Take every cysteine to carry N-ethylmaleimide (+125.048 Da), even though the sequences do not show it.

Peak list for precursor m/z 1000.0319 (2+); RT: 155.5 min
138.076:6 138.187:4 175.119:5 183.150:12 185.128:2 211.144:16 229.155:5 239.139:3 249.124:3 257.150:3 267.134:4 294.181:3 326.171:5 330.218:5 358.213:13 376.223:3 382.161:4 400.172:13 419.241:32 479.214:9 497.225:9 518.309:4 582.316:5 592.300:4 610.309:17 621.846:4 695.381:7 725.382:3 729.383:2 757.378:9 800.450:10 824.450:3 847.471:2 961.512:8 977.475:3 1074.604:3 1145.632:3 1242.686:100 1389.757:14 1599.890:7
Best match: (+42.01)-ELDPLFPAINSELVPFR (confidence 0.75)
Measured neutral mass: 1998.049 Da
Fragment ions: 175.12 is y1 | 419.24 is y3 | 518.31 is y4 | 847.47 is y7 | 961.51 is y8 | 1074.60 is y9 | 1145.63 is y10 | 1242.69 is y11 | 621.85 is y11++ | 1389.76 is y12 | 695.38 is y12++ | 1599.89 is y14 | 800.45 is y14++ | 400.17 is b3 | 497.23 is b4 | 610.31 is b5 | 757.38 is b6 | 267.13 is b2-H2O | 382.16 is b3-H2O | 479.21 is b4-H2O | 592.30 is b5-H2O | 257.15 is a2 | 582.32 is a5 | 729.38 is a6 | 183.15 is internal PL-CO | 185.13 is internal AI | 211.14 is internal PL | 326.17 is internal LDP | 358.21 is internal PLF

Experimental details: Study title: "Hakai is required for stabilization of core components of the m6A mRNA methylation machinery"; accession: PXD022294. Taxonomy: Drosophila melanogaster. Recorded for this sample: strain: S2R+; material: cells; silac mix: Hakai knockdown (heavy) vs lacZ control knockdown (light), forward. Proteolytic enzyme: trypsin. The peptide ions were fragmented by HCD; the mass spectrometer was Q Exactive Plus.